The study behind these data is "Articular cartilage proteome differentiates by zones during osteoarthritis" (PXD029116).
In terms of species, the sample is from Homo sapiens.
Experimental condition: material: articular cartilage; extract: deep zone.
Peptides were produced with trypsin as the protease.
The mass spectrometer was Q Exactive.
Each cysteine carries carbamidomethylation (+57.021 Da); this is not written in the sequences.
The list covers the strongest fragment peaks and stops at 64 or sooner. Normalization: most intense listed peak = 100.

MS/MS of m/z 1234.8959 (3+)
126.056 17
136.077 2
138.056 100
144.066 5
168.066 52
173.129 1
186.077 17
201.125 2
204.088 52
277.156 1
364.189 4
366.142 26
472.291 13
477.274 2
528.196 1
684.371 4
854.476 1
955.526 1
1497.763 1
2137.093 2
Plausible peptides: no confident match